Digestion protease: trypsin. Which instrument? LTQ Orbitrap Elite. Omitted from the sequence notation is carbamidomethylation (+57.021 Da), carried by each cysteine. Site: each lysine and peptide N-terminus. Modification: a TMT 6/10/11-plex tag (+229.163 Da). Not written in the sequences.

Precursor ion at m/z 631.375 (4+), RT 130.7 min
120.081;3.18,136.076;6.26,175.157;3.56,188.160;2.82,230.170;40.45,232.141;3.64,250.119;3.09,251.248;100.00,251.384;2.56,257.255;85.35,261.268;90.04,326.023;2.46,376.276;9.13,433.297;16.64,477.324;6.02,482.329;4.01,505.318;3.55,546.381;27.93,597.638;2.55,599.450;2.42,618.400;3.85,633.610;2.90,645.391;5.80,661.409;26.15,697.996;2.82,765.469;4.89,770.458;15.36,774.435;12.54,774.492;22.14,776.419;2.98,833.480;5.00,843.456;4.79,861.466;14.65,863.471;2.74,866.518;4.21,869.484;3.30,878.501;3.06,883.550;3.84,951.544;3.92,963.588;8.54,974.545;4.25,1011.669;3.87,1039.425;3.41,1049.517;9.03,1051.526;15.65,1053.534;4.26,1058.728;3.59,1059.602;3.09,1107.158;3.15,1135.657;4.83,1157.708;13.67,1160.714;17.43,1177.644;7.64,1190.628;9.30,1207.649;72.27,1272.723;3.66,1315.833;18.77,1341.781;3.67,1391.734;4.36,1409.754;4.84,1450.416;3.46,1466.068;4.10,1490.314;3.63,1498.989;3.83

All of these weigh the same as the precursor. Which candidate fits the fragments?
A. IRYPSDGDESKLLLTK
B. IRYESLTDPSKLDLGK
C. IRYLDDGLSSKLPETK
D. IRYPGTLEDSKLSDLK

B, sequence IRYESLTDPSKLDLGK.

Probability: 99%
Ion assignments: 136.076 imm. Y, 230.170 tag ion, 376.276 y1, 433.297 y2, 482.329 b2-NH3, 546.381 y3, 645.391 b3-NH3, 661.409 y4, 770.458 internal-PSKLD, 774.435 b4-NH3, 774.492 y5, 861.466 b5-NH3, 866.518 y12^2+, 878.501 b5, 883.550 internal-PSKLDL, 974.545 b6-NH3, 1190.628 b8-NH3, 1207.649 b8, 1315.833 y8, 1391.734 b10